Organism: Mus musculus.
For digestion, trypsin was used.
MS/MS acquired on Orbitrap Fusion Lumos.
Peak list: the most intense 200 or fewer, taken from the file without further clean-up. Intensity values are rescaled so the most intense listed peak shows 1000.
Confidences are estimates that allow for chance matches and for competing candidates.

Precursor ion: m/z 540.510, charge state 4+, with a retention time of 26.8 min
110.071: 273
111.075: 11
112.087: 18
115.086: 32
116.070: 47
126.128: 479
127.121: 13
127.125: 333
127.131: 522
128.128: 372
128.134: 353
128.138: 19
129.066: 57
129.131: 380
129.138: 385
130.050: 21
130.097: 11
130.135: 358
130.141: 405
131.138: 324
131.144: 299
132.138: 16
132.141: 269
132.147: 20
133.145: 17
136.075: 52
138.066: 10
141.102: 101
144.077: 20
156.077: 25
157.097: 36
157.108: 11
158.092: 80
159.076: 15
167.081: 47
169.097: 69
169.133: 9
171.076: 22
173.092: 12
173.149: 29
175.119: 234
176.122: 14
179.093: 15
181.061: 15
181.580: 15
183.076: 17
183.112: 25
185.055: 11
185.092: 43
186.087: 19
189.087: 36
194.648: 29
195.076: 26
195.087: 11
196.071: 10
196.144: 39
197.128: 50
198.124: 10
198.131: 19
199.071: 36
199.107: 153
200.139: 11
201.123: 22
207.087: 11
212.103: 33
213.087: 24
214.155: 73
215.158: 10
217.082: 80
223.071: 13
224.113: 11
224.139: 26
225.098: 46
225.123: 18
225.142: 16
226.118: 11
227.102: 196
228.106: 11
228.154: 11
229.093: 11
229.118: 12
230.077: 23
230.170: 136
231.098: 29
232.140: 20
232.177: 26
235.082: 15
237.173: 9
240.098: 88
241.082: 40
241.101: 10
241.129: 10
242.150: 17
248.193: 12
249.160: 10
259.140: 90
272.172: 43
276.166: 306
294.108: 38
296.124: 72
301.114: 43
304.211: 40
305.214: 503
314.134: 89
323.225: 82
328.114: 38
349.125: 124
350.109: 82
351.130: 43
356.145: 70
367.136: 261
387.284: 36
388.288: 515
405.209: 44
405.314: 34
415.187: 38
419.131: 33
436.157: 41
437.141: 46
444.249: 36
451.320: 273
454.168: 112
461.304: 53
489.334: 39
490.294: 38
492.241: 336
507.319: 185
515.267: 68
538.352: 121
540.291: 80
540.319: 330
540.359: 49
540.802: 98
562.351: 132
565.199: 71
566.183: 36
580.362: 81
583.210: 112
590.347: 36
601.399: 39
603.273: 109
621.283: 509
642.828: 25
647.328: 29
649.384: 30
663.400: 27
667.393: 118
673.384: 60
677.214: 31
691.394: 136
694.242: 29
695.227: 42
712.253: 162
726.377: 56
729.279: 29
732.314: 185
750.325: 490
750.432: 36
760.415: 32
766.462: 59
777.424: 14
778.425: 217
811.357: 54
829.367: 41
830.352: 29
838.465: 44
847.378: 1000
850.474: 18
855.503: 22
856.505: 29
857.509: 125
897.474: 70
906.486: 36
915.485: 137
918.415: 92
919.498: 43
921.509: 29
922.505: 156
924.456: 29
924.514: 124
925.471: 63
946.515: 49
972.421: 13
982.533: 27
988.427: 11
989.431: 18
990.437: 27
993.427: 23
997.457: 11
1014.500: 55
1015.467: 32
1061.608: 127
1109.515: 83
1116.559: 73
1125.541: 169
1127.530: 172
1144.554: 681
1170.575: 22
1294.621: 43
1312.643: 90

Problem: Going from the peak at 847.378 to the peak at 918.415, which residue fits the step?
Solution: For a gap of 71.037, the match is alanine (A), with residue mass 71.037.

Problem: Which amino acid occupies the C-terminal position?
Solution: Arginine, R.

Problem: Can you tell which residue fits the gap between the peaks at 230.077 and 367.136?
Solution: It works out to 137.059, which fits histidine (H) (residue mass 137.059).

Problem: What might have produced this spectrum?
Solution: DNHSEEK(tmtpro)PAPEESETR [confident]

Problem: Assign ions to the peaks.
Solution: 847.378: y7 | 1144.554: b7 | 127.131: reporter ion | 621.283: y5 | 305.214: tag ion | 750.325: y6 | 126.128: reporter ion | 130.141: reporter ion | 129.138: reporter ion | 129.131: reporter ion | 128.128: reporter ion | 130.135: reporter ion | 128.134: reporter ion | 492.241: y4 | 127.125: reporter ion | 131.138: reporter ion | 276.166: y2 | 131.144: reporter ion | 110.071: immonium H | 132.141: reporter ion | 367.136: b3 | 175.119: y1 | 778.425: int(SEEK(tmtpro)) | 227.102: int(PE) | 732.314: y6-H2O | 1127.530: b7-NH3 | 712.253: b6 | 199.107: int(PE-CO) | 691.394: int(EEK(tmtpro)) | 562.351: int(EK(tmtpro)) | 349.125: b3-H2O | 454.168: b4 | 583.210: b5 | 603.273: y5-H2O | 141.102: int(PA-CO) | 918.415: y8 | 259.140: y2-NH3 | 1312.643: b9 | 350.109: b3-NH3 | 158.092: y1-NH3 | 217.082: int(SE) | 1116.559: a7 | 565.199: b5-H2O | 356.145: int(PEE) | 169.097: int(PA) | 673.384: int(EEK(tmtpro)-H2O) | 437.141: b4-NH3 | 225.098: int(HS) | 405.209: y3 | 695.227: b6-NH3 | 436.157: b4-H2O | 829.367: y7-H2O | 601.399: int(K(tmtpro)PA) | 415.187: y7-H2O²⁺ | 199.071: int(SE-H2O) | 566.183: b5-NH3 | 189.087: int(SE-CO) | 1015.467: y9 | 231.098: int(ET) | 830.352: y7-NH3 | 694.242: b6-H2O | 213.087: int(ET-H2O) | 230.077: b2 | 132.147: reporter ion | 128.138: reporter ion | 112.087: immonium R-NH3 | 133.145: reporter ion | 132.138: reporter ion | 176.122: y1 isotope | 127.121: reporter ion | 997.457: y9-H2O | 157.108: y1-H2O | 207.087: int(HS-H2O) | 111.075: immonium H isotope | 228.106: int(PE) isotope

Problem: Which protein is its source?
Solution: Sushi domain containing 5 (Susd5, G3UW60), residues 318 to 333.